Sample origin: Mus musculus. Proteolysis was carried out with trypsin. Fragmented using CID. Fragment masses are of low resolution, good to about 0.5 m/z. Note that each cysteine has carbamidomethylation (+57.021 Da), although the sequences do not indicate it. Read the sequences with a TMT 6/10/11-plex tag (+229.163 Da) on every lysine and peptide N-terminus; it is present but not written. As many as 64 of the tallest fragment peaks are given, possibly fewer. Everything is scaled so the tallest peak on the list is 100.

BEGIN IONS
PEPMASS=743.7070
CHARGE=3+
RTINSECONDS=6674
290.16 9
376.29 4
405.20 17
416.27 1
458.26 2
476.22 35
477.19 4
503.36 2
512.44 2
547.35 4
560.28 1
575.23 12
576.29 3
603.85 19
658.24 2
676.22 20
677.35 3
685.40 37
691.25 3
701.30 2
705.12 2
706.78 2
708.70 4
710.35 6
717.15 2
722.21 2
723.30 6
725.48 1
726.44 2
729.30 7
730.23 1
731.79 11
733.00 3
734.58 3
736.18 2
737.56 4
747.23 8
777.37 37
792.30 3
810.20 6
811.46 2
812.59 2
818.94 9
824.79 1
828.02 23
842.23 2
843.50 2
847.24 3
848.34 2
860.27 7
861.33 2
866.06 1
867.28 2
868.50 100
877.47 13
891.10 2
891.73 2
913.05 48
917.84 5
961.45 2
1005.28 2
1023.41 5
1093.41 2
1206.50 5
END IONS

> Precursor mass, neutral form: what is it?
By the relation M = (m/z − 1.00728) × 3, M is 2228.099 Da.

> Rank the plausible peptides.
SVCFSPEGLYLATVADDR
Confidence: almost certain, 99%
Could also be: none close

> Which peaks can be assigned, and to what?
  868.50 b14-18^2
  913.05 b15^2
  685.40 b10^2
  777.37 b12^2
  476.22 y4
  828.02 b13^2
  676.22 y6
  603.85 b9^2
  405.20 y3
  877.47 b14^2
  575.23 y5
  290.16 y2
  818.94 b13-18^2 or y15-17^2
  747.23 y7
  729.30 y7-18
  860.27 y8
  723.30 b4
  810.20 b5
  710.35 y13^2
  1206.50 b9
  1023.41 y9
  477.19 y4 13C
  677.35 y6 13C
  792.30 b5-18
  701.30 y13-18^2
  1093.41 b8
  658.24 y6-18
  861.33 y8 13C
  730.23 y7-18 13C

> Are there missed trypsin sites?
None.

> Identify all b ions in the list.
b4, b5, b8, b9, b10, b12, b13, b14 and b15.

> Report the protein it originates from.
WD repeat and SOCS box-containing protein 2 (Wsb2, O54929), residues 298 to 315.